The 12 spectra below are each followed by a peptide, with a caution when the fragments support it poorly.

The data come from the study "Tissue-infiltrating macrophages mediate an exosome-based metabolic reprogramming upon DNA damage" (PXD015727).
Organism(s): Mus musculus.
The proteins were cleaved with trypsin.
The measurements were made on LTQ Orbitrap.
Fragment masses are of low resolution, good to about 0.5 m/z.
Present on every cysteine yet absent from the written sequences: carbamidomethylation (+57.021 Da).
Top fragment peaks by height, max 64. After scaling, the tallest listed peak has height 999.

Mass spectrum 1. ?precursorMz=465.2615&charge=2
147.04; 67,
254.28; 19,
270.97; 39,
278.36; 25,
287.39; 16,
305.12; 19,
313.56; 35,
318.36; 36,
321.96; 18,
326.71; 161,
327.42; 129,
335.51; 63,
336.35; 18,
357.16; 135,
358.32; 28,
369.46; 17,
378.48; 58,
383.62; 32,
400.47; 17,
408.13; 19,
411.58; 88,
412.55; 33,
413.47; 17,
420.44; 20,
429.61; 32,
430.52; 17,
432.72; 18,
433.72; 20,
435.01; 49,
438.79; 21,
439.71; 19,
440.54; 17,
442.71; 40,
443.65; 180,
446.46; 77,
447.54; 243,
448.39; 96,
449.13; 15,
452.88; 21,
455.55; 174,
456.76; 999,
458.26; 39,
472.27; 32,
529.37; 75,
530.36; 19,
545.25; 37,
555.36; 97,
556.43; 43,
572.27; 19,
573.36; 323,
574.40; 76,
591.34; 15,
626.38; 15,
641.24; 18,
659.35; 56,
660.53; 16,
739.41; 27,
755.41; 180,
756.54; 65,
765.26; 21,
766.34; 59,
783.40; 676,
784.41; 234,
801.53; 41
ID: NRSNTPIK
Confidence in the match: 0.99
Formula: C38H68N14O13
Cleavages seen: 4 of 7
Neutral mass: 928.508 Da
Order not fixed by the main ion series: N1-R2, S3-N4, P6-I7
Assigned peaks: 147.04 [y1]; 357.16 [y3]; 458.26 [y4]; 472.27 [b4]; 545.25 [a5]; 555.36 [b5-H2O or y5-NH3]; 573.36 [b5]; 574.40 [b5 iso1]; 659.35 [y6]; 660.53 [y6 iso1]; 755.41 [a7]; 765.26 [b7-H2O]; 766.34 [b7-NH3]; 783.40 [b7]; 784.41 [b7 iso1]

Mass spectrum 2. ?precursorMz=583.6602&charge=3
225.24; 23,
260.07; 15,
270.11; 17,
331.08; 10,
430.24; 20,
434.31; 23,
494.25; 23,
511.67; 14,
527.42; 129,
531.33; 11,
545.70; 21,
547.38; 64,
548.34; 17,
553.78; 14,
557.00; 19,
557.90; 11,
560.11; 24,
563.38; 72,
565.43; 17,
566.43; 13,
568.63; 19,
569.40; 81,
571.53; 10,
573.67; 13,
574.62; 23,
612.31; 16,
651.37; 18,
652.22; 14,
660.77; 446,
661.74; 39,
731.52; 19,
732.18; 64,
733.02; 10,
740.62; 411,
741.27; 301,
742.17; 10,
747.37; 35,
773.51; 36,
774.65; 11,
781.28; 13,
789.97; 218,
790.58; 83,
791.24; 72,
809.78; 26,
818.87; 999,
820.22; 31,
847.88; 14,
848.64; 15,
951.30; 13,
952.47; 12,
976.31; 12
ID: IGVCPSAYKLLLGTEK
Confidence in the match: 0.99
Formula: C79H133N19O23S
Cleavages seen: 8 of 15
Neutral mass: 1747.959 Da
Order not fixed by the main ion series: S6-K9, G13-K16
Assigned peaks: 430.24 [b4]; 434.31 [y4]; 527.42 [b5]; 547.38 [y5]; 548.34 [y5 iso1]; 660.77 [y12^2]; 740.62 [y13^2]; 773.51 [y7]; 774.65 [y7 iso1]; 789.97 [y14^2]; 818.87 [y15^2]

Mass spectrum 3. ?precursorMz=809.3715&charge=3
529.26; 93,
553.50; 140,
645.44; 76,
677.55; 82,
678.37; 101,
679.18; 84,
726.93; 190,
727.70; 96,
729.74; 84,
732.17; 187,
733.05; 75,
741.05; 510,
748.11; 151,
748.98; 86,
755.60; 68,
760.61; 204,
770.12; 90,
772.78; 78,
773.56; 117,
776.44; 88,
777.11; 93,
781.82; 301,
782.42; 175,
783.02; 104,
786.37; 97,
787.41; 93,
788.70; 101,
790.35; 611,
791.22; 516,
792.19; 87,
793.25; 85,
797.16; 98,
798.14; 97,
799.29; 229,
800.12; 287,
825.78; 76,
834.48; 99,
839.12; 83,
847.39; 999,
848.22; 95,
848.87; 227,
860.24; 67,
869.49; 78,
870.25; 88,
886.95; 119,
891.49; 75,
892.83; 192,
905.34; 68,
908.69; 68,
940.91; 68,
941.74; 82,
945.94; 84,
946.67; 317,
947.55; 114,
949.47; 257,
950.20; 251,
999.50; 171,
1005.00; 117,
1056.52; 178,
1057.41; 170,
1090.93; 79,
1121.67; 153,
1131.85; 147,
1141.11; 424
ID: ANEDVCQDCM[+15.9949]KLVSDVQTAVK
Confidence in the match: 0.99
Formula: C97H164N28O38S3
Cleavages seen: 9 of 20
Neutral mass: 2425.093 Da
Order not fixed by the main ion series: A1-E3, D4-V5, Q7-L12, V16-Q17, T18-A19, V20-K21
Assigned peaks: 529.26 [b5]; 645.44 [y6]; 741.05 [b12^2]; 748.11 [y13^2 or y19^3]; 760.61 [y7]; 790.35 [b13^2]; 847.39 [y8]; 848.22 [y8 iso1]; 869.49 [y15^2]; 891.49 [b15^2]; 946.67 [y9]; 947.55 [y9 iso1]; 949.47 [y16^2]; 1005.00 [b17^2]; 1056.52 [y18^2]; 1090.93 [b19^2]

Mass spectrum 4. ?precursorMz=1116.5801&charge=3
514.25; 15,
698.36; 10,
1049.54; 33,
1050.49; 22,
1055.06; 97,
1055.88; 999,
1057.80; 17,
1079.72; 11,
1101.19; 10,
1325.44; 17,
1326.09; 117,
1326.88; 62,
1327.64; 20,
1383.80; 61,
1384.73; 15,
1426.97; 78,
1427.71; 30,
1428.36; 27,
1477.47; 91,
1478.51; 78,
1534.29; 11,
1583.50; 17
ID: LAPITSDPTEAAAVGAVEASFKCCSGAIIVLTK
Confidence in the match: 0.60
Neutral mass: 3346.718 Da
Assigned peaks: 698.36 [b7]; 1055.06 [b22-H2O^2]; 1055.88 [y20^2]; 1326.09 [y26^2]; 1426.97 [y28^2]; 1477.47 [y29^2]

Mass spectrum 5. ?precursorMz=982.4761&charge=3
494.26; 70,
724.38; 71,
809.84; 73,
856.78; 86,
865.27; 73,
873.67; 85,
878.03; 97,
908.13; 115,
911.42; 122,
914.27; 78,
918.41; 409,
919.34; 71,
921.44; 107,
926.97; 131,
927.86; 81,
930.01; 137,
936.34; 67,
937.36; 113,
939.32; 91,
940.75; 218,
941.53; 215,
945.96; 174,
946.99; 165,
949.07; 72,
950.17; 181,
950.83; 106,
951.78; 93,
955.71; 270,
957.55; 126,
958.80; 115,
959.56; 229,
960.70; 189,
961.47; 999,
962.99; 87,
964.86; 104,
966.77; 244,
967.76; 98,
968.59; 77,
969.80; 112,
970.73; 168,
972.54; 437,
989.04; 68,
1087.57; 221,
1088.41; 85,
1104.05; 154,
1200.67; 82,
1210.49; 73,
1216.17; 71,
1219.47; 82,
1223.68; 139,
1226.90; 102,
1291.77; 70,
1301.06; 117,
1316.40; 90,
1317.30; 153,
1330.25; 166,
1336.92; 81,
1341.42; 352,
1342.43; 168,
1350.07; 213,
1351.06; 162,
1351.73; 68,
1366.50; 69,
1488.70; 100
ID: TLVWSEKEQVEKSANEFSETESM[+15.9949]LK
Confidence in the match: 0.90
Formula: C127H201N31O47S
Cleavages seen: 8 of 24
Neutral mass: 2944.406 Da
Order not fixed by the main ion series: V3-W4, S5-V10, E11-K12, S13-E16, F17-E19, T20-E21, S22-K25
Assigned peaks: 494.26 [y4]; 724.38 [y6]; 873.67 [y15^2]; 911.42 [y23^3]; 930.01 [b16^2]; 949.07 [y24^3]; 1087.57 [y9]; 1088.41 [y9 iso1]; 1200.67 [b10]; 1223.68 [y21^2]; 1226.90 [b21^2]; 1366.50 [y23^2]; 1488.70 [y13]

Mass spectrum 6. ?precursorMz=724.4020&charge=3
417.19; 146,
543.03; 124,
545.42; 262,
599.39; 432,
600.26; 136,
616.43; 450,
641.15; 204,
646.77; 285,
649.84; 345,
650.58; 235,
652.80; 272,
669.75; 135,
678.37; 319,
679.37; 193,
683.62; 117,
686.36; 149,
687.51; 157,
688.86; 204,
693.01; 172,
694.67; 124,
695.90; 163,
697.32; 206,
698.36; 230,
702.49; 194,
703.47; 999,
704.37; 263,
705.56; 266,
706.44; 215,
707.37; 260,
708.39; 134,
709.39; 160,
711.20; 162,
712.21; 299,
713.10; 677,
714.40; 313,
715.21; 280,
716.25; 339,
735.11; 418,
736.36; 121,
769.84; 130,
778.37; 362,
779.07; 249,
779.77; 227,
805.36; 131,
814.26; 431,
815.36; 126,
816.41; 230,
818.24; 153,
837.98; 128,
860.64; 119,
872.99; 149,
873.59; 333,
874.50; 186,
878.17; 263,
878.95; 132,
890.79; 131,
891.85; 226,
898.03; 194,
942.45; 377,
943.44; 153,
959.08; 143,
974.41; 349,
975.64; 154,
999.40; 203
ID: TDAKQKWLLLTGISAQQNR
Confidence in the match: 0.99
Formula: C95H159N29O29
Cleavages seen: 7 of 18
Neutral mass: 2170.184 Da
Order not fixed by the main ion series: T1-T11, Q17-N18
Assigned peaks: 545.42 [y4]; 599.39 [b10^2 or y5-NH3]; 616.43 [y5]; 649.84 [b11^2]; 678.37 [b12^2]; 703.47 [y6]; 704.37 [y6 iso1]; 735.11 [b13^2]; 778.37 [b14^2]; 814.26 [b15^2]; 873.59 [y8]; 874.50 [y8 iso1]; 878.17 [b16^2]; 942.45 [b17^2 or y16^2]; 999.40 [b18^2]

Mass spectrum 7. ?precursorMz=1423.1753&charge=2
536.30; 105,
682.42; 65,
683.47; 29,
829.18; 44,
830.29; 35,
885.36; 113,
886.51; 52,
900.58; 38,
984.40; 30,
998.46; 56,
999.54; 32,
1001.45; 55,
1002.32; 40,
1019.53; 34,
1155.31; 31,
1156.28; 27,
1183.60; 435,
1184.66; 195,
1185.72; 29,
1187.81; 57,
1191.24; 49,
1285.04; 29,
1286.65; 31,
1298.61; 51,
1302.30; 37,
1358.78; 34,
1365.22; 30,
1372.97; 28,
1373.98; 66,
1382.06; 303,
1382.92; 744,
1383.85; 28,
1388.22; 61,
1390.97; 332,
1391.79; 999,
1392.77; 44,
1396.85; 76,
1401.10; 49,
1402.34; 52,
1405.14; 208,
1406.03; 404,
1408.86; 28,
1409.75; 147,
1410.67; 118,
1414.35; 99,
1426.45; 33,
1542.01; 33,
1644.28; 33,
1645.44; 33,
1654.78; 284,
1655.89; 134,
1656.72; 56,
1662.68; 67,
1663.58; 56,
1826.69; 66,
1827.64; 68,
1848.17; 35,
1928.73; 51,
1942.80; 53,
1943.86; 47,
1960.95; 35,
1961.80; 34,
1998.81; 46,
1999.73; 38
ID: EITENLM[+15.9949]ATGDLDQDGKISFDEFIK
Confidence in the match: 0.99
Formula: C123H193N29O46S
Cleavages seen: 9 of 24
Neutral mass: 2844.336 Da
Order not fixed by the main ion series: T3-T9, G10-D11, L12-Q14, G16-K17, S19-D21, E22-K25
Assigned peaks: 536.30 [y4]; 682.42 [b6-H2O]; 683.47 [b6-H2O iso1]; 885.36 [y7]; 886.51 [y7 iso1]; 998.46 [y8]; 999.54 [y8 iso1]; 1001.45 [b9-H2O]; 1019.53 [b9]; 1183.60 [y10]; 1184.66 [y10 iso1]; 1286.65 [b12-H2O]; 1298.61 [y11]; 1302.30 [y23^2]; 1358.78 [y24^2]; 1409.75 [y12-NH3]; 1410.67 [y12-NH3 iso1]; 1414.35 [precursor-H2O^2]; 1654.78 [y14]; 1655.89 [y14 iso1]; 1662.68 [b15]; 1663.58 [b15 iso1]; 1942.80 [b18-H2O]; 1960.95 [b18]; 1961.80 [b18 iso1]

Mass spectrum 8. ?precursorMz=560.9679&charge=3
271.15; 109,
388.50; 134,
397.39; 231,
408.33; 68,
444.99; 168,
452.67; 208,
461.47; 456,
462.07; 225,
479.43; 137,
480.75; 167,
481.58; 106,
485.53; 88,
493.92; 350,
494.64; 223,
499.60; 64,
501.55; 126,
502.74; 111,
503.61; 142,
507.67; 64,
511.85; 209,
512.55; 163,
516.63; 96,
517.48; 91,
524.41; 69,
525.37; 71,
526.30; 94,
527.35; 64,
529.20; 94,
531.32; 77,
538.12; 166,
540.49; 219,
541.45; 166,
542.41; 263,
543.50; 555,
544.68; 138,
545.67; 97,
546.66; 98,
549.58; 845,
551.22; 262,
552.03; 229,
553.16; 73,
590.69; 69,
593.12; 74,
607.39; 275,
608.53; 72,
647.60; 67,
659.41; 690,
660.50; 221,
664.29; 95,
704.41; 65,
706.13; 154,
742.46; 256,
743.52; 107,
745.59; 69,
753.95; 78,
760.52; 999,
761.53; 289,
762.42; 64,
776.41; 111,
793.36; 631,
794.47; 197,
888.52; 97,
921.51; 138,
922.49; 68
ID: NRHAQGEKTTGINVR
Confidence in the match: 0.99
Formula: C68H117N27O23
Cleavages seen: 12 of 14
Neutral mass: 1679.882 Da
Order not fixed by the main ion series: N1-R2, T10-G11
Assigned peaks: 271.15 [b2]; 397.39 [b7^2]; 408.33 [b3]; 444.99 [y8^2]; 461.47 [b8^2]; 479.43 [b4]; 501.55 [y4]; 511.85 [b9^2]; 538.12 [y10^2]; 607.39 [b5]; 608.53 [b5 iso1]; 647.60 [b12^2]; 659.41 [y6]; 660.50 [y6 iso1]; 664.29 [b6]; 704.41 [b13^2]; 706.13 [y13^2]; 753.95 [b14^2]; 760.52 [y7]; 761.53 [y7 iso1]; 793.36 [b7]; 794.47 [b7 iso1]; 888.52 [y8]; 921.51 [b8]; 922.49 [b8 iso1]

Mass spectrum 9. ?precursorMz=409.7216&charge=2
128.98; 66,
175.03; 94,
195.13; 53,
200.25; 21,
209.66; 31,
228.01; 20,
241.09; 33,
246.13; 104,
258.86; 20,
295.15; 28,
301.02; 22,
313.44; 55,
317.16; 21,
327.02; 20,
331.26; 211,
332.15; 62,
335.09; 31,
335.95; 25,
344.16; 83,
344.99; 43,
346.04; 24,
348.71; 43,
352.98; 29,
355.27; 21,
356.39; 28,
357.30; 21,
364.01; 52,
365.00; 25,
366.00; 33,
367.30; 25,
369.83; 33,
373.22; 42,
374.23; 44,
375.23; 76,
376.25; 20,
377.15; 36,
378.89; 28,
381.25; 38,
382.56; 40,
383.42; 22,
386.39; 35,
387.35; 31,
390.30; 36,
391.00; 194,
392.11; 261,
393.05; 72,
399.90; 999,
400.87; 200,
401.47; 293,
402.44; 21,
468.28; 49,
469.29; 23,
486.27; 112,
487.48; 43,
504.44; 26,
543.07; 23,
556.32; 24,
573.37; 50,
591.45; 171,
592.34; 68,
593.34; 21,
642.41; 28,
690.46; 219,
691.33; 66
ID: KVSEEAR
Confidence in the match: 0.99
Formula: C33H59N11O13
Cleavages seen: 5 of 6
Neutral mass: 817.429 Da
Order not fixed by the main ion series: S3-E4
Assigned peaks: 175.03 [y1]; 200.25 [a2]; 246.13 [y2]; 375.23 [y3]; 376.25 [y3 iso1]; 486.27 [y4-H2O]; 556.32 [b5-NH3]; 591.45 [y5]; 592.34 [y5 iso1]; 690.46 [y6]; 691.33 [y6 iso1]

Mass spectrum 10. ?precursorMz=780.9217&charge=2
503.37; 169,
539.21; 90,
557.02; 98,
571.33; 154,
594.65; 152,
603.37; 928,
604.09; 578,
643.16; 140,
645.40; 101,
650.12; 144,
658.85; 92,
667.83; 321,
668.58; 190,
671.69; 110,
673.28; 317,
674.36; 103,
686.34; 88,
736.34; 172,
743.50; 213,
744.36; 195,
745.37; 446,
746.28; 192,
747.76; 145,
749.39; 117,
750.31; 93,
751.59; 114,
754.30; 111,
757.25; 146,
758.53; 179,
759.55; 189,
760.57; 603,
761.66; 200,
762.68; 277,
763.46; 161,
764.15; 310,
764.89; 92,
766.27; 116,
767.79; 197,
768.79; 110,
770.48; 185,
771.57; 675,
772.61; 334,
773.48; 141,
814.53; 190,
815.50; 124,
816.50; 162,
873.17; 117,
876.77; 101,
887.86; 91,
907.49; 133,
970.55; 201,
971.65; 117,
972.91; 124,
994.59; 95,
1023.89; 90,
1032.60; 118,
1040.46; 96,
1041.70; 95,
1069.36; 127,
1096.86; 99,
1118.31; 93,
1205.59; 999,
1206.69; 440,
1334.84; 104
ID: ILEPNSFSGLTNLR
Confidence in the match: 0.99
Formula: C69H113N19O22
Cleavages seen: 7 of 13
Neutral mass: 1559.829 Da
Order not fixed by the main ion series: P4-N5, G9-L10, T11-R14
Assigned peaks: 503.37 [y4]; 603.37 [y11^2]; 667.83 [y12^2]; 673.28 [y6]; 674.36 [y6 iso1]; 760.57 [y7]; 761.66 [y7 iso1]; 771.57 [precursor-H2O^2]; 907.49 [y8]; 994.59 [y9]; 1040.46 [b10-H2O]; 1205.59 [y11]; 1206.69 [y11 iso1]; 1334.84 [y12]

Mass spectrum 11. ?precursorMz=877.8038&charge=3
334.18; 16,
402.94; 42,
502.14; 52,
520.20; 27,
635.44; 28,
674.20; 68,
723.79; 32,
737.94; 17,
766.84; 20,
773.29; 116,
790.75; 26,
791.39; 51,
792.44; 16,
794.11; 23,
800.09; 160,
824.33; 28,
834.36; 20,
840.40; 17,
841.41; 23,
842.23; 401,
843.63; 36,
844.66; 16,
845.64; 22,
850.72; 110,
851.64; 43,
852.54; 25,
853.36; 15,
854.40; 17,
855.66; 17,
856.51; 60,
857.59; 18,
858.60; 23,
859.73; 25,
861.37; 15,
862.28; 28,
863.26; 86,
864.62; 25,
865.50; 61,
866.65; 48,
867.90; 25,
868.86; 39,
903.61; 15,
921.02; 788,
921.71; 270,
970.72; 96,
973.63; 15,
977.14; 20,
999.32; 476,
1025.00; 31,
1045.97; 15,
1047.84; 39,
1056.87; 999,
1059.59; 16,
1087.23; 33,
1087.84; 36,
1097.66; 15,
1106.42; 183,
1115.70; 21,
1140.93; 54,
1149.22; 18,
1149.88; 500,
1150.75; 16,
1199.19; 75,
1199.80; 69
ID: AYVSVDGVPQGILDRNLM[+15.9949]TALNIR
Confidence in the match: 0.90
Formula: C114H191N33O36S
Cleavages seen: 9 of 23
Neutral mass: 2630.390 Da
Order not fixed by the main ion series: A1-Y2, P9-L17, M18-L21, N22-R24
Assigned peaks: 520.20 [b5]; 635.44 [b6]; 773.29 [b8-H2O]; 791.39 [b8]; 792.44 [b8 iso1]; 800.09 [y22^3 or y14-NH3^2]; 834.36 [y7]; 921.02 [y16^2]; 970.72 [y17^2]; 999.32 [y18^2]; 1056.87 [y19^2]; 1106.42 [y20^2]; 1115.70 [b21^2]; 1149.88 [y21^2]; 1199.19 [y22^2]

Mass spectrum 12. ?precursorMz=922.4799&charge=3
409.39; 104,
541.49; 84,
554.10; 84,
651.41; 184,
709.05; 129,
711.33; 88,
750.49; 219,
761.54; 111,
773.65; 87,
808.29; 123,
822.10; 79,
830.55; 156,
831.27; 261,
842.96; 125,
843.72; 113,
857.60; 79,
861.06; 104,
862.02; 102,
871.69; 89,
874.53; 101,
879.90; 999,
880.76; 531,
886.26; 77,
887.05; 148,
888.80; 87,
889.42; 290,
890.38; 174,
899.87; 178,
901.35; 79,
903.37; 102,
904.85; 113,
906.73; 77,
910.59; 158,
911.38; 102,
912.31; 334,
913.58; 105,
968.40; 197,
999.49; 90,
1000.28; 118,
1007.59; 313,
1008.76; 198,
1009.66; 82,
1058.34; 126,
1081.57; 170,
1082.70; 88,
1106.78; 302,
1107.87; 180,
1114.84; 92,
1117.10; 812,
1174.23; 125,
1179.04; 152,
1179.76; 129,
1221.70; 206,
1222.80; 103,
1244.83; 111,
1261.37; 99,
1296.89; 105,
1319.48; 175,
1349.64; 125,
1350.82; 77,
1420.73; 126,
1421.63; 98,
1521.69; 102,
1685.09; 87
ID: KGSFNPVTHIYTAQDVKEVIEYAR
Confidence in the match: 0.99
Formula: C125H193N33O38
Cleavages seen: 14 of 23
Neutral mass: 2764.418 Da
Order not fixed by the main ion series: S3-H9, K17-E18, Y22-R24
Assigned peaks: 409.39 [y3]; 541.49 [b10^2]; 554.10 [y9^2 or b15^3]; 651.41 [y5]; 709.05 [b13^2]; 711.33 [y12^2]; 750.49 [y6]; 761.54 [y13^2]; 830.55 [b15^2]; 842.96 [y14^2]; 861.06 [y22^3]; 879.90 [b16^2 or y23^3]; 899.87 [y15^2]; 968.40 [b9 or y16^2]; 1007.59 [y8]; 1058.34 [b19^2]; 1081.57 [b10]; 1082.70 [b10 iso1]; 1106.78 [y9]; 1107.87 [y9 iso1]; 1114.84 [b20^2]; 1179.04 [b21^2]; 1221.70 [y10]; 1222.80 [y10 iso1]; 1244.83 [b11]; 1319.48 [y23^2]; 1349.64 [y11]; 1350.82 [y11 iso1]; 1420.73 [y12]; 1421.63 [y12 iso1]; 1521.69 [y13]; 1685.09 [y14]